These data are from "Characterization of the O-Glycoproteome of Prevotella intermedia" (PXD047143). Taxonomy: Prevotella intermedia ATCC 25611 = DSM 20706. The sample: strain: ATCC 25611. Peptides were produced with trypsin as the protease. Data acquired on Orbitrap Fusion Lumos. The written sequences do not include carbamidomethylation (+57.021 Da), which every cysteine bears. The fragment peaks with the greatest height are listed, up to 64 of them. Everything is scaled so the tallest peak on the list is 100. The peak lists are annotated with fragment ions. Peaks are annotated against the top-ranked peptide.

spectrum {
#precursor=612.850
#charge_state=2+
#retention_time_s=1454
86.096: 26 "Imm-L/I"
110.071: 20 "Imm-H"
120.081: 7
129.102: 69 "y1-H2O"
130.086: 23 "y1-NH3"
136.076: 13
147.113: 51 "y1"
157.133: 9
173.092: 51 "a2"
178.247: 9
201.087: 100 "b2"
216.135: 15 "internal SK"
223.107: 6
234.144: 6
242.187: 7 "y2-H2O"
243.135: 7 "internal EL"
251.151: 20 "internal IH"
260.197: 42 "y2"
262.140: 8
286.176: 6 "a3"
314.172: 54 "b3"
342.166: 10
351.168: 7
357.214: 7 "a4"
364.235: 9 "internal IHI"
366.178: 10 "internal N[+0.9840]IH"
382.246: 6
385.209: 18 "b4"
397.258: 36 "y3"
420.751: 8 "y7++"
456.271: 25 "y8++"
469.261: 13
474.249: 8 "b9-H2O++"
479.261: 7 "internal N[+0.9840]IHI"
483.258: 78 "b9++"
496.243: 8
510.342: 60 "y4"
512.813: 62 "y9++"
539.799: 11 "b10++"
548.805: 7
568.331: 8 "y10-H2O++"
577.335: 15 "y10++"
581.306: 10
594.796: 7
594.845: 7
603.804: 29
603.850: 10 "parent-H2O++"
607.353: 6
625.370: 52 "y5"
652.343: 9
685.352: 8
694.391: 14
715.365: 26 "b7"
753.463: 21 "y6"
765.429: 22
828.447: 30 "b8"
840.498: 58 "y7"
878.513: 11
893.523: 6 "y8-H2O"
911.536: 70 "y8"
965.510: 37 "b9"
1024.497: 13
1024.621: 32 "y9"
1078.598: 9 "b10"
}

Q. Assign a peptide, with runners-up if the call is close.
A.
- AELASKN[+0.9840]IHIK, confident

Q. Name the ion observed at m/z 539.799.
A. You are looking at b10++ at m/z 539.799, which corresponds to the first 10 residues (AELASKNIHI), charge 2+.

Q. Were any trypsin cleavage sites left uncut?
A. The count is 1, after K6.